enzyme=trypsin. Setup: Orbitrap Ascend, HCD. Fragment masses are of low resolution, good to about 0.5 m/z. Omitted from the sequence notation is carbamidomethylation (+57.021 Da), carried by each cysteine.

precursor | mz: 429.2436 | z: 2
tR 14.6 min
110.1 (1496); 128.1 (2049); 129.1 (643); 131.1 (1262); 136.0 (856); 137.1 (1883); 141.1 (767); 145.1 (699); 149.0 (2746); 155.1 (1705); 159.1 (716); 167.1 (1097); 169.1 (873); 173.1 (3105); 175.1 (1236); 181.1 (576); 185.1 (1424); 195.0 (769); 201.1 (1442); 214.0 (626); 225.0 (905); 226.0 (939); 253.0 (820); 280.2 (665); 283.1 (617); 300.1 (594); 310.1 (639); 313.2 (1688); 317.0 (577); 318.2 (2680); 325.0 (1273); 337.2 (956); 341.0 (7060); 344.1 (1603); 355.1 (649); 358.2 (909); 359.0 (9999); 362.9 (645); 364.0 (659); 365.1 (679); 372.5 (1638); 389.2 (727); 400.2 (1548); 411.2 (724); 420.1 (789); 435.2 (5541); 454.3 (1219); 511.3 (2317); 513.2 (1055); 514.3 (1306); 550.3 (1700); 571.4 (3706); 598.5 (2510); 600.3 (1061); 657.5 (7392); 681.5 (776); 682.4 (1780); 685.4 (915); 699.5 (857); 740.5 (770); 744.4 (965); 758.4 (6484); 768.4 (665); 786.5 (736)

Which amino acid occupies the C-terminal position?
That is lysine (K).

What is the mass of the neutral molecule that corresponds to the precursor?
First m/z − 1.00728, then × 2: 856.473 Da.

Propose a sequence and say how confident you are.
{"VTGSLSSAK(+8.01)": "very strong, 99%"}

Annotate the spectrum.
{"137.1": "y(1)-H2O", "155.1": "y(1)", "173.1": "a(2)", "201.1": "b(2)", "313.2": "y(3)", "400.2": "y(4)", "513.2": "y(5)", "600.3": "y(6)", "657.5": "y(7)", "685.4": "b(8)-H2O", "740.5": "y(8)-H2O", "758.4": "y(8)"}

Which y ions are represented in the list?
y1, y3, y4, y5, y6, y7 and y8.